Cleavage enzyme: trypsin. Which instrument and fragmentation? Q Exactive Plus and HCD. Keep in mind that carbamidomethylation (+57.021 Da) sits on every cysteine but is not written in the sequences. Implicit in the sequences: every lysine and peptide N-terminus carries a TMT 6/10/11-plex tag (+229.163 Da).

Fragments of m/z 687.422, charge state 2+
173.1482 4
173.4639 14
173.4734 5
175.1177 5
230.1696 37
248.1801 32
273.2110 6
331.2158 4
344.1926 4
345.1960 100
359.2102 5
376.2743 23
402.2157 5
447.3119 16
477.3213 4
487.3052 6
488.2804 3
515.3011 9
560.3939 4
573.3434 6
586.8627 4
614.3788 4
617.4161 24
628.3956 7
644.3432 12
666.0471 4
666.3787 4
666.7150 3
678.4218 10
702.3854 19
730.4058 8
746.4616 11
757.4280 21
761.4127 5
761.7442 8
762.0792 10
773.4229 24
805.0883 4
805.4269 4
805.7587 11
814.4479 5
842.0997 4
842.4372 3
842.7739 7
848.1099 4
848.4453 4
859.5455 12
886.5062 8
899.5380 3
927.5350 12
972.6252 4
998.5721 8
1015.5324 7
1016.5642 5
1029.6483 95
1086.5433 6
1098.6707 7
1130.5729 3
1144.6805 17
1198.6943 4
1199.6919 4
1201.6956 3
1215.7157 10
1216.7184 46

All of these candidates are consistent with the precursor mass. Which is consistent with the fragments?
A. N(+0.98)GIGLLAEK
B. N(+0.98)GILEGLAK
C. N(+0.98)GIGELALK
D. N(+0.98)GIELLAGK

Result: B, N(+0.98)GILEGLAK. Matched b and y ions by option: 8 for A, 15 for B, 10 for C and 11 for D.

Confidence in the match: almost certain, 99%
Annotation: {"y1+": 376.2743, "y2+": 447.3119, "y3+": 560.3939, "y4+": 617.4161, "y5+": 746.4616, "y6+": 859.5455, "y7+": 972.6252, "y8+": 1029.6483, "b1+": 345.1960, "b2+": 402.2157, "b3+": 515.3011, "b5+": 757.4280, "b6+": 814.4479, "b7+": 927.5350, "b8+": 998.5721, "a3+": 487.3052, "a7+": 899.5380, "p-H2O++": 678.4218, "tag ion": 230.1696}